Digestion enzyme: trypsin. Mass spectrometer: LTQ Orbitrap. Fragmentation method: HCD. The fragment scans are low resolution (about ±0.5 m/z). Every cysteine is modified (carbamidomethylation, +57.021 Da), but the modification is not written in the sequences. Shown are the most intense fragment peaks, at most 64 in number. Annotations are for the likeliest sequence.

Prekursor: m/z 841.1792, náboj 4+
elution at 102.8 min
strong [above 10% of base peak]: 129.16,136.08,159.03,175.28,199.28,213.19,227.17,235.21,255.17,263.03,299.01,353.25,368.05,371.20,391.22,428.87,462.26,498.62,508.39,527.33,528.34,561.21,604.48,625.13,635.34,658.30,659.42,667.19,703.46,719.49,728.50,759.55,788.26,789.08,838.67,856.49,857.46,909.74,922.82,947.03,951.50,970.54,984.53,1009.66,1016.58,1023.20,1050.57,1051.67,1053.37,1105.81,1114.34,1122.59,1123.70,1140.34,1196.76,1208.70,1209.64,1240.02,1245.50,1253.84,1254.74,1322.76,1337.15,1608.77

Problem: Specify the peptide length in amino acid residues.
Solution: Peptide length = 30 residues.

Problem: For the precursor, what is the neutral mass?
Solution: A neutral mass of 3360.688 Da follows from (m/z − 1.00728) × 4.

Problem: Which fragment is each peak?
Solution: y3 371.20; y5 527.33; y6 658.30; y7 759.55; y8 856.49; y8^2+ 428.87; y9 970.54; y24^2+ 1337.15; b2 263.03; b3 391.22; b4 462.26; b5 561.21; b17^3+ 635.34; b20^2+ 1140.34; b21^2+ 1196.76; b22^2+ 1253.84; y3-H2O 353.25; a2 235.21; a10 1016.58; imm. Y 136.08; y5 M+1 528.34; y8 M+1 857.46

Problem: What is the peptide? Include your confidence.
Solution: YVQAVEGLSPVHEQHQTFLDLNPTMGVPVR
Confidence: firm
Other contenders: -

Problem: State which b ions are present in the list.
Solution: b2, b3, b4, b5, b17, b20, b21 and b22.